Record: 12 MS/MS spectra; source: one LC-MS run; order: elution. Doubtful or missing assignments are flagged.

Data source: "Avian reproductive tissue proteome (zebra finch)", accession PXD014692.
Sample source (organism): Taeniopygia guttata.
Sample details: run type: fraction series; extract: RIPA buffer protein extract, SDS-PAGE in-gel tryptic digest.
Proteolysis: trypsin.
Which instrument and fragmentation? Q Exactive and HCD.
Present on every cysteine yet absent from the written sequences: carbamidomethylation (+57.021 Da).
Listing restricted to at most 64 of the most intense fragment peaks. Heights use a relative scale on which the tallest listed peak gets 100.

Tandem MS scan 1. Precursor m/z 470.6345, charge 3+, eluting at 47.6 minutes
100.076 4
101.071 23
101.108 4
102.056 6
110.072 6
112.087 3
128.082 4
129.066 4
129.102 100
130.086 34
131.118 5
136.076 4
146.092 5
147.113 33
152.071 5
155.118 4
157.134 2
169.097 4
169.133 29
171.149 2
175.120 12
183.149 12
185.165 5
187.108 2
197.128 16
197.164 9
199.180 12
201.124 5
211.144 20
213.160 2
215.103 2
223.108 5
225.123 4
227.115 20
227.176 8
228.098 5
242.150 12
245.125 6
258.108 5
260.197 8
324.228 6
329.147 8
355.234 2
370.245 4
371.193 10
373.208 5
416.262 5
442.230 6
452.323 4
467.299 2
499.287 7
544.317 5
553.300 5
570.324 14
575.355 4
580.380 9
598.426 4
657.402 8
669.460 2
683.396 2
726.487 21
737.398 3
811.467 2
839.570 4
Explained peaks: Imm-Q (101.071), a(1) (101.108), Imm-E (102.056), y(1)-H2O (129.102), y(1)-NH3 (130.086), y(1) (147.113), int(AIG) (242.150), y(2) (260.197), int(PLI) (324.228), int(QEA) (329.147), y(7)-NH3++ (355.234), b(3) (370.245), int(IQE) (371.193), int(IQEA) (442.230), y(4)-H2O (452.323), b(4) (499.287), b(5)-NH3 (553.300), b(5) (570.324), b(11)++ (575.355), y(5) (598.426), y(6) (669.460), y(7) (726.487), b(8) (811.467), y(8) (839.570)
Proposed peptide: KIQEAIGAKPLIK picked at isotope +1 [99%]

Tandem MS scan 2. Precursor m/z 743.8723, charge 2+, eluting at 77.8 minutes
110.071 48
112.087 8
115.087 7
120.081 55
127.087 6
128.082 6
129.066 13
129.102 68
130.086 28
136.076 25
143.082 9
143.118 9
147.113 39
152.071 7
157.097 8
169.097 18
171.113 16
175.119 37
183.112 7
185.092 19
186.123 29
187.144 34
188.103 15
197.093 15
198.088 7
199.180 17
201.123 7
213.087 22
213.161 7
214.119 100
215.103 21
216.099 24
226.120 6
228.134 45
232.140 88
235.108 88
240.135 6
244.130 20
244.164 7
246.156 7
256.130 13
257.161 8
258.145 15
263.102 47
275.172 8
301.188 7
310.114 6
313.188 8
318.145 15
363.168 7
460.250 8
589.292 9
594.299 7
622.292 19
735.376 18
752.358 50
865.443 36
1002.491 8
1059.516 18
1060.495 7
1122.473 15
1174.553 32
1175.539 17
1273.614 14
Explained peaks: Imm-H (110.071), Imm-R-NH3 (112.087), Imm-Y (136.076), y(1) (175.119), a(2) (186.123), b(2)-NH3 (197.093), b(2) (214.119), int(VD) (215.103), y(2) (232.140), int(DGH) (310.114), b(3) (313.188), y(4) (460.250), y(5) (589.292), a(6) (594.299), b(6) (622.292), b(7) (735.376), y(6) (752.358), y(7) (865.443), y(8) (1002.491), y(9) (1059.516), y(10) (1174.553), y(11) (1273.614)
Proposed peptide: VNVDGHLYELDGR [99%]

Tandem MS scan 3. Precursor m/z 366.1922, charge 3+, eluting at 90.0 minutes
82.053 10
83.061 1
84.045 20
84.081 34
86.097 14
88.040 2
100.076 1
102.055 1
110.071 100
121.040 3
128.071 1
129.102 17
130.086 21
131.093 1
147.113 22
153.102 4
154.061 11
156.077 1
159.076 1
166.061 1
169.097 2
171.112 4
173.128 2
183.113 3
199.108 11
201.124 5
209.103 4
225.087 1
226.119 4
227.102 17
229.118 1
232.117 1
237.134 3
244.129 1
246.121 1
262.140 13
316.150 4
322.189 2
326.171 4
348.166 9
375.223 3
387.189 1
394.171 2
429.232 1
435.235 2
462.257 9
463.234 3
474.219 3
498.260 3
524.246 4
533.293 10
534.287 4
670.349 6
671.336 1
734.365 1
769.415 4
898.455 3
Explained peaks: Imm-E-H2O (84.045), Imm-K-NH3 (84.081), Imm-L/I (86.097), Imm-D (88.040), Imm-E (102.055), Imm-H (110.071), y(1)-H2O (129.102), y(1)-NH3 (130.086), y(1) (147.113), int(AS) (159.076), a(2) (171.112), int(SL-CO) (173.128), int(SL-H2O) (183.113), b(2) (199.108), int(SL) (201.124), int(HA) (209.103), int(PE) (227.102), int(EV) (229.118), int(VH) (237.134), y(2)-H2O (244.129), y(2) (262.140), int(SLD) (316.150), int(PEV) (326.171), y(3) (375.223), int(ASLD) (387.189), y(4) (462.257), y(9)++ (498.260), y(5) (533.293), y(6) (670.349), y(7) (769.415), y(8) (898.455)
Proposed peptide: TPEVHASLDK [99%]

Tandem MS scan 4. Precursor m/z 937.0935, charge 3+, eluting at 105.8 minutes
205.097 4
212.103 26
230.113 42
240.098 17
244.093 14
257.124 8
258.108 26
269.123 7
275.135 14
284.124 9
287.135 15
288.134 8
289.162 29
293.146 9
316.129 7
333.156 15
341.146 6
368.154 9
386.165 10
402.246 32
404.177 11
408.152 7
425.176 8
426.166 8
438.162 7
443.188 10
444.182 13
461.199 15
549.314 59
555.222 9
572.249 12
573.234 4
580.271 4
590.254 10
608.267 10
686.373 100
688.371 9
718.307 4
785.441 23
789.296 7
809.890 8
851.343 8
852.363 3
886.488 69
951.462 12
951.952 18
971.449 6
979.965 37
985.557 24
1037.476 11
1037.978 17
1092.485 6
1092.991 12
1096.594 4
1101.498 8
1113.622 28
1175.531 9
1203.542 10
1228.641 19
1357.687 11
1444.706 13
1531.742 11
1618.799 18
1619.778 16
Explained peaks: int(GF) (205.097), int(GPG) (212.103), int(TQ) (230.113), int(QD) (244.093), b(3)-H2O (258.108), int(TQG-H2O) (269.123), int(PGE) (284.124), int(TQG) (287.135), y(2) (289.162), int(QGF) (333.156), int(GPGE) (341.146), b(4)-H2O (386.165), y(3) (402.246), b(4) (404.177), b(5)-H2O (443.188), b(5) (461.199), y(4) (549.314), a(6) (580.271), b(6)-H2O (590.254), b(6) (608.267), y(5) (686.373), b(7)-H2O (718.307), y(6) (785.441), y(14)++ (809.890), b(8) (851.343), y(7) (886.488), y(17)++ (951.462), y(18)-NH3++ (971.449), y(18)++ (979.965), y(8) (985.557), y(19)++ (1037.476), y(19)++ iso1 (1037.978), y(20)-NH3++ (1092.991), y(9)-NH3 (1096.594), y(20)++ (1101.498), y(9) (1113.622), y(22)++ (1203.542), y(10) (1228.641), y(11) (1357.687), y(12) (1444.706), y(13) (1531.742), y(14) (1618.799)
Proposed peptide: SSTQGFQDGPGESSSEDQVTVHFINR [99%]

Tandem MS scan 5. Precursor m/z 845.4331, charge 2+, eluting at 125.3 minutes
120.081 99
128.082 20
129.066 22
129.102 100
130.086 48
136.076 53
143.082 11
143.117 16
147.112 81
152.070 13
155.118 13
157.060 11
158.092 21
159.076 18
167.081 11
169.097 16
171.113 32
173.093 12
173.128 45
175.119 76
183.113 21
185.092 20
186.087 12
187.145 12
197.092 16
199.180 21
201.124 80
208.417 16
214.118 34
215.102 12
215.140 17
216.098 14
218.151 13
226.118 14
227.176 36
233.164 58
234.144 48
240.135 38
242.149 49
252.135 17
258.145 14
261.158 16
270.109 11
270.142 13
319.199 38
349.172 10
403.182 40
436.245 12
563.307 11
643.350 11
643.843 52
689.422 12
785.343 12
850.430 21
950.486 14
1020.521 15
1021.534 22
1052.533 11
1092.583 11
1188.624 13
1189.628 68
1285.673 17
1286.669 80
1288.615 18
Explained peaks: y(1)-H2O (129.102), y(1)-NH3 (130.086), y(1) (147.112), a(2) (173.128), b(2)-H2O (183.113), b(2) (201.124), y(2) (234.144), int(PAA) (240.135), int(AAV) (242.149), b(3)-H2O (270.142), y(3) (349.172), b(4) (403.182), y(5) (563.307), y(12)++ (643.350), y(7) (850.430), y(9) (1020.521), y(11) (1188.624), y(11) iso1 (1189.628), y(12) (1285.673), y(12) iso1 (1286.669)
Proposed peptide: ISSDPPAAVTWTLDSK picked at isotope +2 [99%]

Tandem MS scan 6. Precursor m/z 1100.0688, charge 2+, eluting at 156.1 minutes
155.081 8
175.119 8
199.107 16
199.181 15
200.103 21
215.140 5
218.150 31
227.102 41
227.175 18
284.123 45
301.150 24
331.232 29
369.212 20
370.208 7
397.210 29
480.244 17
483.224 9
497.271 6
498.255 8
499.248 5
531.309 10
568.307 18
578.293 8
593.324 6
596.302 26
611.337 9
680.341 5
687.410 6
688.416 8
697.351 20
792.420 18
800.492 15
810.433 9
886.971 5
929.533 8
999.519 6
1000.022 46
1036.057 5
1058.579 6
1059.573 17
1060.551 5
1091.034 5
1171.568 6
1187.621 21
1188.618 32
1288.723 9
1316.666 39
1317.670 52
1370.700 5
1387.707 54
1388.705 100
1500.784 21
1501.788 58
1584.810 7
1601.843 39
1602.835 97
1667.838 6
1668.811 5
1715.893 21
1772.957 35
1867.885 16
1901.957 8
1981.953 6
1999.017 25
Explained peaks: b(3) (200.103), y(2) (218.150), int(PEG) (284.123), y(3) (331.232), int(PEGL) (397.210), b(6) (483.224), int(PEGLT) (498.255), y(5) (531.309), a(7) (568.307), b(7)-H2O (578.293), b(7) (596.302), int(PEGLTL) (611.337), y(6) (687.410), y(6) iso1 (688.416), b(8) (697.351), b(9)-H2O (792.420), y(7) (800.492), b(9) (810.433), y(8) (929.533), y(18)++ (999.519), y(18)++ iso1 (1000.022), y(9) (1058.579), y(9) iso1 (1059.573), y(10) (1187.621), y(10) iso1 (1188.618), y(11) (1316.666), y(11) iso1 (1317.670), y(12) (1387.707), y(12) iso1 (1388.705), y(13) (1500.784), y(13) iso1 (1501.788), y(14)-NH3 (1584.810), y(14) (1601.843), y(14) iso1 (1602.835)
Proposed peptide: GAAPEGLTLAEEEELRAELAK picked at isotope +2 [99%]

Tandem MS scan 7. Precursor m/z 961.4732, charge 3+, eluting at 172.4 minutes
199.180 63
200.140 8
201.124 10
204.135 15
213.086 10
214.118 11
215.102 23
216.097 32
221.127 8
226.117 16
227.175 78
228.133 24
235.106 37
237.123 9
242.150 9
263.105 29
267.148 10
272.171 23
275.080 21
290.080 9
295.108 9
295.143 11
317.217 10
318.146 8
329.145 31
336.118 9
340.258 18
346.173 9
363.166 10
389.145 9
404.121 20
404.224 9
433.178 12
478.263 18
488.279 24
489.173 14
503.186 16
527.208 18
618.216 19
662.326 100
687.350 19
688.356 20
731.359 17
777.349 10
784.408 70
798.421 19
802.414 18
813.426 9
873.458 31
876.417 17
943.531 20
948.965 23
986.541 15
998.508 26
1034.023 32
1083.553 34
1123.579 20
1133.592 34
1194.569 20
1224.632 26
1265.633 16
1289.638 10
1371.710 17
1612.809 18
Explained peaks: b(2) (215.102), y(2) (272.171), b(3) (329.145), int(CEV) (389.145), int(NCE) (404.121), b(4) (489.173), b(5) (618.216), y(6)-H2O (784.408), y(13)++ (798.421), y(6) (802.414), y(7) (873.458), y(16)++ (948.965), y(8) (986.541), y(17)++ (998.508), y(18)++ (1034.023), y(19)++ (1083.553), y(9) (1123.579), y(10) (1224.632), y(11) (1371.710)
Proposed peptide: DVNCEVVAVSVDSHFTHLAW(ox)INTPR [70%]; else another sequence or form [30%]

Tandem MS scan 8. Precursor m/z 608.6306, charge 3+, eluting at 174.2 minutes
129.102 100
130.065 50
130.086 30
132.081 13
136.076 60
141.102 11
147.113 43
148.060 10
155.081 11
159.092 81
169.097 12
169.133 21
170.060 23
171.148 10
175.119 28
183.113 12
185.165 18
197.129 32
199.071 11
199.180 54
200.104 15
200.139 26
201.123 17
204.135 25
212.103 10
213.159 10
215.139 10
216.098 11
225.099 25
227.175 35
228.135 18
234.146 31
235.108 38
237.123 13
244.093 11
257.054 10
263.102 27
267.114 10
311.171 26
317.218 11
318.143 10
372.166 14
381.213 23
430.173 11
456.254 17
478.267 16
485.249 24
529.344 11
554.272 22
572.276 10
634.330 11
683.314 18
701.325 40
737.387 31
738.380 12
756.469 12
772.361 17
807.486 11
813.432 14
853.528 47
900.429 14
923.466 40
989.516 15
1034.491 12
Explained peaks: y(1)-H2O (129.102), y(1)-NH3 (130.086), y(1) (147.113), Imm-W (159.092), b(2) (225.099), y(2) (234.146), b(3) (372.166), y(3) (381.213), int(WEN) (430.173), b(4) (485.249), b(5)-H2O (554.272), b(5) (572.276), b(6)-H2O (683.314), b(6) (701.325), y(6) (737.387), b(7) (772.361), b(8) (900.429), y(7) (923.466), y(8)-NH3 (1034.491)
Proposed peptide: HSFLSEAQWENLFSK picked at isotope +1 [99%]

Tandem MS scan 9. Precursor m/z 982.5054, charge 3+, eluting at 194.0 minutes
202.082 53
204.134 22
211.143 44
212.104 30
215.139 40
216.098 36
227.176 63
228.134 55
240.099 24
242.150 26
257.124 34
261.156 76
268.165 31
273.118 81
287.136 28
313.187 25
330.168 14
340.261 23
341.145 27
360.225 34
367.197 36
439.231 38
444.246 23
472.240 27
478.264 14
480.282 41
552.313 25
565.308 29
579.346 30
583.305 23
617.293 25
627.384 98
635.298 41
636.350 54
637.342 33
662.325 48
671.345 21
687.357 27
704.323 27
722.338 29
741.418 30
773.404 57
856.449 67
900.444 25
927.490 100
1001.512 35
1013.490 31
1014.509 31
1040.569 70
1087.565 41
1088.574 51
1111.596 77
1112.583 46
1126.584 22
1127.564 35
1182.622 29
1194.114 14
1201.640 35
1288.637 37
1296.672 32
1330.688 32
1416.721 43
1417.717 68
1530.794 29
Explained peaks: b(3)-H2O (212.104), int(NAA) (257.124), y(2) (261.156), int(PGL) (268.165), int(SEL) (330.168), b(4)-H2O (341.145), y(3) (360.225), a(5) (444.246), b(5) (472.240), y(12)-NH3++ (583.305), b(6)-H2O (617.293), y(6) (627.384), b(6) (635.298), b(7)-H2O (704.323), b(7) (722.338), y(7) (741.418), y(8) (856.449), y(9) (927.490), b(10)-H2O (1001.512), y(10) (1040.569), y(11) (1111.596), y(13) (1296.672)
Proposed peptide: AASELYSPLSGEVTEINAALADNPGLVNK picked at isotope +2 [90%]

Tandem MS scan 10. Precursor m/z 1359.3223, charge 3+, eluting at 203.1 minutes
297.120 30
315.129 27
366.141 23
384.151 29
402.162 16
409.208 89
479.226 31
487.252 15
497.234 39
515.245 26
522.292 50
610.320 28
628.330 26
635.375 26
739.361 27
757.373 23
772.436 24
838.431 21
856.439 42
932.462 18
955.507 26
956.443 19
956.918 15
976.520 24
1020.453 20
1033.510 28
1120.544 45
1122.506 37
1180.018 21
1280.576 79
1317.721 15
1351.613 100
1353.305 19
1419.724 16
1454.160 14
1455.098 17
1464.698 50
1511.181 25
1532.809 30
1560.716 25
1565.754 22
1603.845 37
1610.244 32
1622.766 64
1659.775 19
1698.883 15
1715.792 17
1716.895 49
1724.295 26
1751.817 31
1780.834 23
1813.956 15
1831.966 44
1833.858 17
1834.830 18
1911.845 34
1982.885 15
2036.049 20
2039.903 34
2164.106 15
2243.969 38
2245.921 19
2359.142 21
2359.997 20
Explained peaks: b(3)-H2O (297.120), b(3) (315.129), b(4)-H2O (384.151), b(4) (402.162), y(3) (409.208), a(5) (487.252), b(5)-H2O (497.234), b(5) (515.245), y(4) (522.292), b(6)-H2O (610.320), b(6) (628.330), y(5) (635.375), b(7)-H2O (739.361), b(7) (757.373), y(6) (772.436), b(8)-H2O (838.431), b(8) (856.439), y(7) (932.462), b(9) (955.507), y(18)++ (1020.453), y(8) (1033.510), y(9) (1120.544), y(20)++ (1122.506), y(21)++ (1180.018), y(10) (1280.576), y(11) (1351.613), prec-NH3+++ (1353.305), b(13) (1419.724), y(26)++ (1454.160), y(12) (1464.698), y(27)++ (1511.181), b(14) (1532.809), y(28)++ (1560.716), y(13) (1565.754), b(15) (1603.845), y(29)++ (1610.244), y(14) (1622.766), y(30)++ (1659.775), y(31)-NH3++ (1715.792), y(31)++ (1724.295), y(15) (1751.817), y(32)++ (1780.834), b(17)-H2O (1813.956), b(17) (1831.966), b(34)++ (1833.858), y(16) (1911.845), y(17) (1982.885), b(19) (2036.049), y(18) (2039.903), b(21) (2164.106), y(20) (2243.969)
Proposed peptide: EGQSLLEVVVNHNLAIDGFGACEGTLACSTCHLIFDK picked at isotope +1 [99%]

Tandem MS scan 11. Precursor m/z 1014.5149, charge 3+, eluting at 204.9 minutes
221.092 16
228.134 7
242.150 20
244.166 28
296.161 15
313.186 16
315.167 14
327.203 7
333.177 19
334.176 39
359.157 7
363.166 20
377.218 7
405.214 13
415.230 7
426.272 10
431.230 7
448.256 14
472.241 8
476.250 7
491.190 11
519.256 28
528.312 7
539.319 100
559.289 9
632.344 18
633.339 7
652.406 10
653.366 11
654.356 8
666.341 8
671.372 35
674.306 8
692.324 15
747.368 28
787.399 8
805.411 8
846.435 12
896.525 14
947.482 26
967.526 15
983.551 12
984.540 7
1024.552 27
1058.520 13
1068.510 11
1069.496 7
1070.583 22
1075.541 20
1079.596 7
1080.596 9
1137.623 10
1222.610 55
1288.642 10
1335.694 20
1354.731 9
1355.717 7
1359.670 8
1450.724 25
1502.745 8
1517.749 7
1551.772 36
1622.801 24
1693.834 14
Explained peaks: y(2) (244.166), int(PPT) (296.161), y(3)-H2O (327.203), int(YLG) (334.176), int(QET) (359.157), int(QETL) (472.241), y(5) (539.319), y(6) (652.406), b(6)-H2O (653.366), b(6)-NH3 (654.356), b(6) (671.372), y(8) (967.526), y(9) (1024.552), b(10) (1079.596), b(10) iso1 (1080.596), y(10) (1137.623)
Proposed peptide: KAQETLPPTIQ(deam)EWTDYLGWELPPTPK picked at isotope +2 [55%]; else KAQETLPPTIQEWTDYLGWELPPTPK picked at isotope +3 [30%]
Deamidation and a 13C precursor both add about 1 Da.

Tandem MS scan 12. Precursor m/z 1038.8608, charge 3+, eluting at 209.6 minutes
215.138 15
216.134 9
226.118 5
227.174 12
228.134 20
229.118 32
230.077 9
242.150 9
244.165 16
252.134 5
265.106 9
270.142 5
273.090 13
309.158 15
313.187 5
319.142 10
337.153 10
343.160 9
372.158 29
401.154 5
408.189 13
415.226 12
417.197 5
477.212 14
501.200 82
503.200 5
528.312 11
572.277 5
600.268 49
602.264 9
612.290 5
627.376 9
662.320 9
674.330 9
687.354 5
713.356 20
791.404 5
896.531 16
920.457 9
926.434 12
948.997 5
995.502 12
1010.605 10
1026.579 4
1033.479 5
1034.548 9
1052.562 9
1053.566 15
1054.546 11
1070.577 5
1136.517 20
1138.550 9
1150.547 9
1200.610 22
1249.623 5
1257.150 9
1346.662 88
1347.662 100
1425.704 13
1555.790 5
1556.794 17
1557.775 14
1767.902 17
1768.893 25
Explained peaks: int(SKP) (313.187), int(ISDT) (417.197), b(13)-NH3++ (713.356), y(6) (791.404), y(7) (920.457), y(16)++ (948.997), y(9) (1136.517), y(21)++ (1200.610), y(10) (1249.623), y(22)++ (1257.150), y(11) (1346.662), y(11) iso1 (1347.662), b(13)-NH3 (1425.704), y(13) (1556.794), b(14) (1557.775), b(16) (1767.902), y(15) (1768.893)
Proposed peptide: CIVEVISDTLSKPN(deam)PLPISEECLETLR picked at isotope +1 [85%]; else another sequence or form [15%]